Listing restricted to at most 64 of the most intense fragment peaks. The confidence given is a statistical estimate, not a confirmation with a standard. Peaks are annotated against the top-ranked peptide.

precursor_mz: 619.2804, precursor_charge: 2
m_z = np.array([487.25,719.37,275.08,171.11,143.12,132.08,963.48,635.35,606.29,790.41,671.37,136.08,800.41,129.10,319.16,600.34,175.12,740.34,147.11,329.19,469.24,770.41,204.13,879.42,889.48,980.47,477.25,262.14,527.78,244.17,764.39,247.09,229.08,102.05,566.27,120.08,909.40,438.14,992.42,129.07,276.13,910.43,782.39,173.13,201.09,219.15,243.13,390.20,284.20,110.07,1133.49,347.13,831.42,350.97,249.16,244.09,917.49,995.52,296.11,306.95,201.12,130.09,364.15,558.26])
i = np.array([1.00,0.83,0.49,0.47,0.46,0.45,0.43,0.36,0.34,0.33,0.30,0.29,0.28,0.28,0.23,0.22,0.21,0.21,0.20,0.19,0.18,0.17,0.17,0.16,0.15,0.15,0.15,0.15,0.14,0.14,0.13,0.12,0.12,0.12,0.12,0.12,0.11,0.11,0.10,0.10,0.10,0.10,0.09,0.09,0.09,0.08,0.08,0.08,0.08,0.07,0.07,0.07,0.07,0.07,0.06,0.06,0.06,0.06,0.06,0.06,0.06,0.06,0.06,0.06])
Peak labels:
y1 +K: 147.11
y2 +G: 204.13
y3 +N[+0.9840]: 319.16
y4 +A: 390.20
y5 +P: 487.25
y6 +L: 600.34
y7 +A: 671.37
y8 +E: 800.41
y9 +Y: 963.48
b2 +NC[+57.0215]: 275.08
b3 +Y: 438.14
y1-H2O: 129.10
y1-NH3: 130.09
a2: 247.09
internal AN[+0.9840]G: 244.09
internal YEA: 364.15
imm E: 102.05
imm Y: 136.08
Proposed sequence: NC[+57.0215]YEALPAN[+0.9840]GK (prob. 99%)
Molecular formula: C52H80N14O19S
Precursor mass error: +1.4 ppm
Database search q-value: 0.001
Neutral mass: 1236.546 Da
Residues the ladder does not order: N1-C2

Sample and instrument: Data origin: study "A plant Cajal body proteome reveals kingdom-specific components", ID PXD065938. The sample analysed here came from Nicotiana benthamiana. The proteins had been digested by trypsin. Peaks come from MaxQuant's processed lists, in which most multiply charged fragments are given as 1+.